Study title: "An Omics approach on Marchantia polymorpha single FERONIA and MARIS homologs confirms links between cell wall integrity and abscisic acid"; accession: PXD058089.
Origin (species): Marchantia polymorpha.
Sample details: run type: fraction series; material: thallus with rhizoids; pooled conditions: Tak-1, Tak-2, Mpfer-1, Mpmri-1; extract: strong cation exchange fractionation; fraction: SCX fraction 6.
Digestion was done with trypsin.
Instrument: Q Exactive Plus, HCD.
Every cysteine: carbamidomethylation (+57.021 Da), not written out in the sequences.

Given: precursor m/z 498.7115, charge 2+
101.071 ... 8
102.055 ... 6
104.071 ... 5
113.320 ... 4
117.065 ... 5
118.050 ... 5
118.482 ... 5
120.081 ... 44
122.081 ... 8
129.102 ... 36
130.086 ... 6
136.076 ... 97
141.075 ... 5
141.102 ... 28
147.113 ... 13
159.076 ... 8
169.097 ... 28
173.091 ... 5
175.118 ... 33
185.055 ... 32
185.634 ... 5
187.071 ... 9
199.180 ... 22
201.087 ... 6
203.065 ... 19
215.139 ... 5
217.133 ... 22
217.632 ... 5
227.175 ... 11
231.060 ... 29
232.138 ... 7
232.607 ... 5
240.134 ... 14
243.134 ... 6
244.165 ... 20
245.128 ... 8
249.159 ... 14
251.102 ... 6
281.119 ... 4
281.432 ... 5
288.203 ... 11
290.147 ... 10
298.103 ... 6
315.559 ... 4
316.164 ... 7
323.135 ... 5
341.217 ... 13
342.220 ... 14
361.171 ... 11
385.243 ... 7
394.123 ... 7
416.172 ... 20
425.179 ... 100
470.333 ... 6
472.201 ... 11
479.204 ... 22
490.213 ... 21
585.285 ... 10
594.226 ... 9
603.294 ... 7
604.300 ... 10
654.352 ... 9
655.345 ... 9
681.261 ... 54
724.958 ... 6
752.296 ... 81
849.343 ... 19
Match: FPASDSCGR, confident, 99%
Elemental formula: C40H61N13O15S | Error: -4.6 ppm | Matched intensity: 39% | Bond coverage: 7 of 8 | Protein match: Galactose oxidase-like Early set domain-containing protein (AXG93_4804s1150, A0A176VMA7) | Protein positions: 312-320 | Precursor neutral mass: 995.408 Da
What each peak is: 175.118 y1 +R, 232.138 y2 +G, 479.204 y4 +SC, 594.226 y5 +D, 681.261 y6 +S, 752.296 y7 +A, 849.343 y8 +P, 425.179 y8(2+), 245.128 b2 +FP, 316.164 b3 +A, 416.172 y8-18(2+), 217.133 a2, 120.081 Imm-F